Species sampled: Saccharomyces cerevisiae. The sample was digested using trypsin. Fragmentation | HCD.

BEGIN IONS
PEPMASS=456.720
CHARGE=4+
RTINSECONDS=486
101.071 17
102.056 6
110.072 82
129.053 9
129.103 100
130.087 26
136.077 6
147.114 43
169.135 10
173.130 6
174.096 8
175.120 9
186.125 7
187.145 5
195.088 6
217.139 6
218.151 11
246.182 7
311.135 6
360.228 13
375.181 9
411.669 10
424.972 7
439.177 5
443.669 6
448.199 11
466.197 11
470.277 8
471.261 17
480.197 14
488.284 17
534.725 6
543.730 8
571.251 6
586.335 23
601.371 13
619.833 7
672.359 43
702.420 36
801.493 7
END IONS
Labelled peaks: 101.071 = immonium Q; 102.056 = immonium E; 110.072 = immonium H; 129.103 = y1-H2O; 130.087 = y1-NH3; 147.114 = y1; 195.088 = internal-GH; 246.182 = y2; 360.228 = y3; 375.181 = b4-CH4SO; 439.177 = b4; 443.669 = b8++; 470.277 = y4-H2O; 471.261 = y4-NH3; 488.284 = y4; 601.371 = y5; 619.833 = y11++; 702.420 = y6; 801.493 = y7
ID: M[Oxidation]PGHM[Oxidation]GNEHVTIQNVK
Confidence in the match: 98%
PTMs: oxidation on M1 and oxidation on M5
Formula: C75H122N24O25S2
Theoretical neutral mass: 1822.8454 Da
Protein: Large ribosomal subunit protein uL3m (MRPL9, P31334)
Location: 220-235
Species: Saccharomyces cerevisiae
Measured neutral mass: 1822.851 Da